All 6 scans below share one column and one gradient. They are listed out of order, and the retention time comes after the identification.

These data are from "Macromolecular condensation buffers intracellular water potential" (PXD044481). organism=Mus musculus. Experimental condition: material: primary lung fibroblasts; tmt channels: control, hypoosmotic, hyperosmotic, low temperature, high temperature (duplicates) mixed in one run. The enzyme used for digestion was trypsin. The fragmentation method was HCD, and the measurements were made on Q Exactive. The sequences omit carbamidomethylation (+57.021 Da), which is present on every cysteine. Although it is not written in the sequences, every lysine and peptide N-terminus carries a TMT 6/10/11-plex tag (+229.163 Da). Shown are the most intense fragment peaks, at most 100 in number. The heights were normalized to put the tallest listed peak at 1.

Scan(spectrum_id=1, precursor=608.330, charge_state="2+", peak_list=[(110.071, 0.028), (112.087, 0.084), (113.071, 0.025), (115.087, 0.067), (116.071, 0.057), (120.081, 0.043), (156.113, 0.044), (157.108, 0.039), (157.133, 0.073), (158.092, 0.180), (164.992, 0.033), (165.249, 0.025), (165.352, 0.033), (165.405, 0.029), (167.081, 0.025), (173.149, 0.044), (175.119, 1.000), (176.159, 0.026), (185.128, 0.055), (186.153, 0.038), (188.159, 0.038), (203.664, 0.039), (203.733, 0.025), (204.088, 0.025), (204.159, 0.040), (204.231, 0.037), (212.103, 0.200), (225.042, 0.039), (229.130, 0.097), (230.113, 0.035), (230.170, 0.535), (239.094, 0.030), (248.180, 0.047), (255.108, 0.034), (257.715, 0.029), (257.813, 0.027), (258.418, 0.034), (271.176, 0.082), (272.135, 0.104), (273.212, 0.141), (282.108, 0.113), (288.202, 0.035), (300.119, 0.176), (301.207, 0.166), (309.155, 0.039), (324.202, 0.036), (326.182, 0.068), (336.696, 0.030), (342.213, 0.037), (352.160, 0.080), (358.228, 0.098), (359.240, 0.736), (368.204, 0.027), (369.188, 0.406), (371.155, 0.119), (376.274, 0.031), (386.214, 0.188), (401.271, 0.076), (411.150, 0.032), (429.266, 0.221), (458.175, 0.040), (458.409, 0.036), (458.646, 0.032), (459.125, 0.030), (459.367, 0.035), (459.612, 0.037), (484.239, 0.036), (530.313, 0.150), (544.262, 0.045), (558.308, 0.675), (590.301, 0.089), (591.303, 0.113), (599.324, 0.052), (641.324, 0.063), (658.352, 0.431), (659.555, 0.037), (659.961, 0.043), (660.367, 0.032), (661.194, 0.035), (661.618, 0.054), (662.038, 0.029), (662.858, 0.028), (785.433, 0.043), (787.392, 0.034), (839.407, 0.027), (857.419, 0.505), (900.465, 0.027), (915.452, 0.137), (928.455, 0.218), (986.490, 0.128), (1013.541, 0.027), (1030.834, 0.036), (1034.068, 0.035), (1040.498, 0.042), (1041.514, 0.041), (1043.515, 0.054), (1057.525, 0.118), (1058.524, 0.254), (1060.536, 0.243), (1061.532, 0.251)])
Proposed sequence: AGAEPSDAIR
Est. probability: 0.99
Explained peaks: {"112.087": "R-17 immonium", "157.108": "y1-18", "157.133": "internal-AI-28", "158.092": "y1-17", "175.119": "y1", "185.128": "internal-AI", "230.170": "whole tag", "271.176": "y2-17", "273.212": "a1", "282.108": "internal-PSD-18", "288.202": "y2", "300.119": "internal-PSD", "301.207": "b1", "342.213": "y3-17", "358.228": "b2", "359.240": "y3", "371.155": "internal-PSDA", "401.271": "a3", "429.266": "b3", "484.239": "internal-PSDAI", "530.313": "a4", "558.308": "b4", "599.324": "precursor-18^2", "641.324": "y6-17", "658.352": "y6", "787.392": "y7", "839.407": "b7-18", "857.419": "b7", "900.465": "a8", "915.452": "y9", "928.455": "b8"}
Recorded at 45.3 min

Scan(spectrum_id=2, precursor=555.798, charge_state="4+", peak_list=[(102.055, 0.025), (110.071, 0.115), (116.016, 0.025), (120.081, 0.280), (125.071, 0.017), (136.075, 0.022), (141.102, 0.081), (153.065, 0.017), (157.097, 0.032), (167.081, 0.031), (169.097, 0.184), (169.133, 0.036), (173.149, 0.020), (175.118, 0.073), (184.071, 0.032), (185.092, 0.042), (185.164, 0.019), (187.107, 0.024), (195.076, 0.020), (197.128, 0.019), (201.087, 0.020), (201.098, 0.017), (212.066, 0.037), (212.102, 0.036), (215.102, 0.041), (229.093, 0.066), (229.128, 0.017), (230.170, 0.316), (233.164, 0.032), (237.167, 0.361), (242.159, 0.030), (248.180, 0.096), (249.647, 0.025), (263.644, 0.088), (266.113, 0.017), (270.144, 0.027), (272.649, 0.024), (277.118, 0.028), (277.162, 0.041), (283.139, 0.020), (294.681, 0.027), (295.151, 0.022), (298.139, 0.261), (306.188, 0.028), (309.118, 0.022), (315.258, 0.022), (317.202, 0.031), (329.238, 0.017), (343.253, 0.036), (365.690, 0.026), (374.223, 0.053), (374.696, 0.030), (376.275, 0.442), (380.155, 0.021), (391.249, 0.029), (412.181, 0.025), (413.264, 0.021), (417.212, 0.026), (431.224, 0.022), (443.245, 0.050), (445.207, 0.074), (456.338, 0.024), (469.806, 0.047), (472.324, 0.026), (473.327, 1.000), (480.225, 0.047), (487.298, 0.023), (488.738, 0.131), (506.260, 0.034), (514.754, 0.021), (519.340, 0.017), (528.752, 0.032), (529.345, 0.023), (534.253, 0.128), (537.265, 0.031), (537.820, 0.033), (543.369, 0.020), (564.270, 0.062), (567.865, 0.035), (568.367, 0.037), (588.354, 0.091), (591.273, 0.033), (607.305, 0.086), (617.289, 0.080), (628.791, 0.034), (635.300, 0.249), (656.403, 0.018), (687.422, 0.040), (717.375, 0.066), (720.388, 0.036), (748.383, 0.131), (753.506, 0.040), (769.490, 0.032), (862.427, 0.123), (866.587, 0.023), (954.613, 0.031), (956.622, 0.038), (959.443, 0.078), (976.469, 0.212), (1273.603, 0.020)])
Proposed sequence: SGCTINNPAEFIVDPK
Est. probability: 0.99
Explained peaks: {"102.055": "E immonium", "120.081": "F immonium", "141.102": "internal-PA-28", "169.097": "internal-PA", "187.107": "internal-VD-28", "201.087": "internal-AE", "201.098": "internal-NN-28", "212.102": "internal-NP", "215.102": "internal-VD", "229.093": "internal-NN", "230.170": "whole tag", "237.167": "y2^2", "277.118": "internal-EF", "283.139": "internal-NPA", "294.681": "y3^2", "298.139": "internal-PAE", "317.202": "b1", "374.223": "b2", "376.275": "y1", "412.181": "internal-NPAE", "445.207": "internal-PAEF", "473.327": "y2", "506.260": "a3", "534.253": "b3", "588.354": "y3", "607.305": "a4", "617.289": "b4-18", "635.300": "b4", "687.422": "y4", "720.388": "a5", "748.383": "b5", "862.427": "b6", "959.443": "b7-17", "976.469": "b7", "1273.603": "b10"}
Recorded at 121.9 min

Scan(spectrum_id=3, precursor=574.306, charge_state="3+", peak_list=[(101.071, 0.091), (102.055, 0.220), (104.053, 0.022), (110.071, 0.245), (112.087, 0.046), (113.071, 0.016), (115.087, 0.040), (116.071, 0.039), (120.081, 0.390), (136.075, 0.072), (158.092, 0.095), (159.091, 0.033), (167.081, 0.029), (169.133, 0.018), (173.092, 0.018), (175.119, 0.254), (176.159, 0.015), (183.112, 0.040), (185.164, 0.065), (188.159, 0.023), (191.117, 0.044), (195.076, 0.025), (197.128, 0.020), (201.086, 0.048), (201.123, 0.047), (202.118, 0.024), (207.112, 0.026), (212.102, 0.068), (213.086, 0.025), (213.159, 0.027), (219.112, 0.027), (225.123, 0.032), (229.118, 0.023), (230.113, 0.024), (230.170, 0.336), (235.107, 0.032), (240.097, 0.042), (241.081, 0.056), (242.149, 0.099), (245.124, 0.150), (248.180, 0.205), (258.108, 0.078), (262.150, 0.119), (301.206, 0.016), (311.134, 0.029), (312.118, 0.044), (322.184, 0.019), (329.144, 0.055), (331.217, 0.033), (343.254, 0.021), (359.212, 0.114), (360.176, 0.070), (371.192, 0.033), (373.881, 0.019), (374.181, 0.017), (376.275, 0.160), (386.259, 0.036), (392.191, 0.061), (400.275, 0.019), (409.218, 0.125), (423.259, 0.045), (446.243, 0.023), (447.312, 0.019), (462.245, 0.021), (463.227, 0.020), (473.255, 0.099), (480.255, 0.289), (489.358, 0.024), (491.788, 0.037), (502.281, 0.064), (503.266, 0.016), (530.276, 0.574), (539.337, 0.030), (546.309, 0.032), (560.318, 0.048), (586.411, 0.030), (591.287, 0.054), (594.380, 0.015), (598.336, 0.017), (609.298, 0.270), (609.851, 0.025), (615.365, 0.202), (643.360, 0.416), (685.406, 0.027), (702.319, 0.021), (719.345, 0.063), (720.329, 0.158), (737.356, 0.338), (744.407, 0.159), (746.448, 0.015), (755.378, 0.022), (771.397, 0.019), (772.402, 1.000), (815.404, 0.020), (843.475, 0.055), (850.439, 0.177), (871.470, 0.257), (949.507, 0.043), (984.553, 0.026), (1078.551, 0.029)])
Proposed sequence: ENGLEVLQEAFSR
Est. probability: 0.99
Explained peaks: {"101.071": "Q immonium", "102.055": "E immonium", "112.087": "R-17 immonium", "120.081": "F immonium", "158.092": "y1-17", "173.092": "internal-EA-28", "175.119": "y1", "185.164": "internal-VL-28", "191.117": "internal-AF-28", "201.086": "internal-EA", "201.123": "internal-EV-28", "207.112": "internal-FS-28", "213.159": "internal-VL", "219.112": "internal-AF", "229.118": "internal-EV", "230.113": "internal-QE-28", "230.170": "whole tag", "235.107": "internal-FS", "240.097": "internal-QE-18", "242.149": "internal-LQ", "245.124": "y2-17", "258.108": "internal-QE", "262.150": "y2", "311.134": "internal-QEA-18", "329.144": "internal-QEA", "331.217": "a1", "359.212": "b1", "360.176": "y6-18^2", "371.192": "internal-LQE", "392.191": "y3-17", "409.218": "y3", "462.245": "y4-18", "463.227": "y4-17", "473.255": "b2", "480.255": "y4", "502.281": "a3", "530.276": "b3", "591.287": "y5-18", "609.298": "y5", "615.365": "a4", "643.360": "b4", "719.345": "y6-18", "720.329": "y6-17", "737.356": "y6", "744.407": "a5", "755.378": "b5-17", "772.402": "b5", "843.475": "a6", "850.439": "y7", "871.470": "b6", "949.507": "y8", "984.553": "b7", "1078.551": "y9"}
Recorded at 141.0 min

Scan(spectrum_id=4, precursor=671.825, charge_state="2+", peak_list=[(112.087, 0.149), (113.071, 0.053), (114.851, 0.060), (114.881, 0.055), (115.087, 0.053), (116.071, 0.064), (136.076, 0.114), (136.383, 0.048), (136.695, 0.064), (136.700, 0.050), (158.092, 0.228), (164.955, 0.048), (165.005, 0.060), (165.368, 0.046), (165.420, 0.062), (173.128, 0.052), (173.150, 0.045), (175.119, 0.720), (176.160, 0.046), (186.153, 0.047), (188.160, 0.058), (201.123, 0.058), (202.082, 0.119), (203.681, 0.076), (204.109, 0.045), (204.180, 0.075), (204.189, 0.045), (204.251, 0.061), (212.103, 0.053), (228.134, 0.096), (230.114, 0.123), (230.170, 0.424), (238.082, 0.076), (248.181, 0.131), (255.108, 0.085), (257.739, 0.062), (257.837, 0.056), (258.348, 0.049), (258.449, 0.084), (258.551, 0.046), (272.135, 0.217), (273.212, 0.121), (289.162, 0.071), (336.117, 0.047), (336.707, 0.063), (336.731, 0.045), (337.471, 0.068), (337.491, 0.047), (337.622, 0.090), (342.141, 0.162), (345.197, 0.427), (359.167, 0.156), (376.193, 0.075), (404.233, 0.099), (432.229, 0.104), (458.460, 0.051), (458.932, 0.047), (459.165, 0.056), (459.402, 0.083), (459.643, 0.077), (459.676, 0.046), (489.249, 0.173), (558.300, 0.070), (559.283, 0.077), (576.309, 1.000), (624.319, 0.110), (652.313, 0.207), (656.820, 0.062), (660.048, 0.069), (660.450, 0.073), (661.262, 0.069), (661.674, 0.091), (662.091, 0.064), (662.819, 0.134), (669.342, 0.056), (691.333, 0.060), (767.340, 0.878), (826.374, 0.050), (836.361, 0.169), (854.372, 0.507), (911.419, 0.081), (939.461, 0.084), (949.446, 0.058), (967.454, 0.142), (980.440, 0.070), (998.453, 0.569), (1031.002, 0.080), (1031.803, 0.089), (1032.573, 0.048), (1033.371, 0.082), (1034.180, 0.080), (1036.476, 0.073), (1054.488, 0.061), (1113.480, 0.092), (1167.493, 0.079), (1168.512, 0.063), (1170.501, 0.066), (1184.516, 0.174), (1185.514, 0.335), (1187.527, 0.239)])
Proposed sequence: DSGYDSLSNR
Est. probability: 0.99
Explained peaks: {"112.087": "R-17 immonium", "136.076": "Y immonium", "158.092": "y1-17", "173.128": "internal-SL-28", "175.119": "y1", "201.123": "internal-SL", "202.082": "internal-SN", "230.170": "whole tag", "272.135": "y2-17", "289.162": "y2", "336.117": "internal-GYD", "345.197": "b1", "359.167": "y3-17", "376.193": "y3", "404.233": "a2", "432.229": "b2", "489.249": "b3", "558.300": "y5-18", "559.283": "y5-17", "576.309": "y5", "624.319": "a4", "652.313": "b4", "662.819": "precursor-18^2", "691.333": "y6", "767.340": "b5", "826.374": "a6", "836.361": "b6-18", "854.372": "b6", "911.419": "y8", "939.461": "a7", "949.446": "b7-18", "967.454": "b7", "980.440": "y9-18", "998.453": "y9", "1036.476": "b8-18", "1054.488": "b8"}
Recorded at 46.3 min

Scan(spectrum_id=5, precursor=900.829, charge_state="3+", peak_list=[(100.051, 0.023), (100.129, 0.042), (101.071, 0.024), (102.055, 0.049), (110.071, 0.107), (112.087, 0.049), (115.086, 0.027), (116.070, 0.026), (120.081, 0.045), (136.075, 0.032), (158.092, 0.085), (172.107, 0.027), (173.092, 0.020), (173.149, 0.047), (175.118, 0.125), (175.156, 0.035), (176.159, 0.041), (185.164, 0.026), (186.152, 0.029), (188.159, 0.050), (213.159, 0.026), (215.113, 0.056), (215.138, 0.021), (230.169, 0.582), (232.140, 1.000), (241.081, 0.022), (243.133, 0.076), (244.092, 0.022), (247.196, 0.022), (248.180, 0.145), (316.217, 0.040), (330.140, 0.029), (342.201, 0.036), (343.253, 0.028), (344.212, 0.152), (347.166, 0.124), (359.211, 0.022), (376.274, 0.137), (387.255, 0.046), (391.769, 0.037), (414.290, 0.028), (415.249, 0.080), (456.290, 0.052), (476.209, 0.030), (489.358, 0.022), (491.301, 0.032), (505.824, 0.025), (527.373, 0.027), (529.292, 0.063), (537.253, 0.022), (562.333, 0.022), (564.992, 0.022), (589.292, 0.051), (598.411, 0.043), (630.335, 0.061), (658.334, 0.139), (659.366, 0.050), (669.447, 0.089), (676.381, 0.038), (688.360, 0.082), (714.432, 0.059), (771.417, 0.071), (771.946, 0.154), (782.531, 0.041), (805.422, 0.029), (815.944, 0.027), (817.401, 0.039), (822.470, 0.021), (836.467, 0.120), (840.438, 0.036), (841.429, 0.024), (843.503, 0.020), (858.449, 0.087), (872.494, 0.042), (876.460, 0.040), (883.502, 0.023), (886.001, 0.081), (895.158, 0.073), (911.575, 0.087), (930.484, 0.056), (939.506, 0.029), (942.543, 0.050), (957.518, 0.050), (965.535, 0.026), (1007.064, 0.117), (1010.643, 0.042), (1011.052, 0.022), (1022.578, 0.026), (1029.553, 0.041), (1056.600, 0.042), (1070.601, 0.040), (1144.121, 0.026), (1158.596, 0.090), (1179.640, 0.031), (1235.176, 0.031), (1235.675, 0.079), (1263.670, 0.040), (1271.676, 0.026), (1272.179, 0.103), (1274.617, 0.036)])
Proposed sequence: NANELSVLKDEVLEVLEDGR
Est. probability: 0.99
Explained peaks: {"102.055": "E immonium", "112.087": "R-17 immonium", "158.092": "y1-17", "175.118": "y1", "185.164": "internal-VL-28", "213.159": "internal-VL", "215.113": "y2-17", "215.138": "internal-EL-28", "230.169": "whole tag", "232.140": "y2", "243.133": "internal-EL", "244.092": "internal-NE", "316.217": "a1", "330.140": "y3-17", "342.201": "internal-EVL", "344.212": "b1", "347.166": "y3", "387.255": "a2", "415.249": "b2", "476.209": "y4", "529.292": "b3", "589.292": "y5", "630.335": "a4", "658.334": "b4", "688.360": "y6", "714.432": "b9^2", "771.417": "b5", "771.946": "b10^2", "815.944": "y12^2", "817.401": "y7", "836.467": "b11^2", "840.438": "b6-18", "841.429": "b6-17", "858.449": "b6", "886.001": "b12^2", "895.158": "precursor-17^3", "930.484": "y8", "939.506": "b7-18", "942.543": "b13^2", "957.518": "b7", "965.535": "y15^2", "1007.064": "b14^2", "1029.553": "y9", "1056.600": "b15^2", "1070.601": "b8", "1158.596": "y10", "1235.176": "b18^2", "1235.675": "b18^2 M+1"}
Recorded at 149.5 min

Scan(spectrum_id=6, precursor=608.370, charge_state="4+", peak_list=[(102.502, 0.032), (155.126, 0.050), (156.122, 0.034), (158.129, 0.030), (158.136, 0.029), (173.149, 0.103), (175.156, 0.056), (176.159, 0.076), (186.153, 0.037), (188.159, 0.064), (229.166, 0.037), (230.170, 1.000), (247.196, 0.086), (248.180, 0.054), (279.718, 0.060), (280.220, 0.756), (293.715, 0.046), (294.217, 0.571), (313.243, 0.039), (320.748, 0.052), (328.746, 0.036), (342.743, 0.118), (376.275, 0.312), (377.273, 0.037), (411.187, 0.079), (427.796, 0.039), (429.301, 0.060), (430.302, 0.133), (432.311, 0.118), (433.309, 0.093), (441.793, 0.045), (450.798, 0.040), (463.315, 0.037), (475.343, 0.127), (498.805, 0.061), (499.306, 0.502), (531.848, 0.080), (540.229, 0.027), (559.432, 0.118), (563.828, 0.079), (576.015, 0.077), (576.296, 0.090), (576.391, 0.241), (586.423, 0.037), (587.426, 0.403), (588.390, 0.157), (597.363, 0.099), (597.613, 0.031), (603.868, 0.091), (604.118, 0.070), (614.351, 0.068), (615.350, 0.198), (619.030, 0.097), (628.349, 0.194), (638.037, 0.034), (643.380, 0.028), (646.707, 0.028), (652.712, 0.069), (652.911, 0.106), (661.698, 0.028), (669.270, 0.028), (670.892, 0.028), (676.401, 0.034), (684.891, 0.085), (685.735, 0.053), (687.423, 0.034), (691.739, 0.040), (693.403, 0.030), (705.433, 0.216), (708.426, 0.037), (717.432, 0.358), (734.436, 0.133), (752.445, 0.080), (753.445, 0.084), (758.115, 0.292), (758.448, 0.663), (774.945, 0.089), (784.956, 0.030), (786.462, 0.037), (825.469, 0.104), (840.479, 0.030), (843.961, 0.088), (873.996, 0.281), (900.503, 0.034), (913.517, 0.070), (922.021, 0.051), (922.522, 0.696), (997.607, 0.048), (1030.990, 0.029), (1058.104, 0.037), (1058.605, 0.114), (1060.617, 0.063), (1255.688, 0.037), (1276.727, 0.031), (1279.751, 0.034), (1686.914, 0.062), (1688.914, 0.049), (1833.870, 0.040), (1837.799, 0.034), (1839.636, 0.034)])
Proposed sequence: KPPTDEELKETVK
Est. probability: 0.99
Explained peaks: {"230.170": "whole tag", "294.217": "b1^2", "342.743": "b2^2", "376.275": "y1", "411.187": "internal-PPTD", "441.793": "b4^2", "475.343": "y2", "499.306": "b5^2", "531.848": "y5^2", "540.229": "internal-PPTDE", "559.432": "a1", "563.828": "b6^2", "576.015": "b9^3", "576.391": "y3", "587.426": "b1", "588.390": "y6^2", "603.868": "precursor-18^4", "604.118": "precursor-17^4", "615.350": "y12^3", "619.030": "b10^3", "628.349": "b7^2", "652.712": "b11^3", "652.911": "y7^2", "669.270": "internal-PPTDEE", "684.891": "b8^2", "685.735": "b12^3", "687.423": "y4-18", "705.433": "y4", "708.426": "y8-18^2", "717.432": "y8^2", "774.945": "y9^2", "825.469": "y10^2", "873.996": "y11^2", "913.517": "y12-18^2", "922.522": "y12^2", "997.607": "b5", "1255.688": "b7"}
Recorded at 80.9 min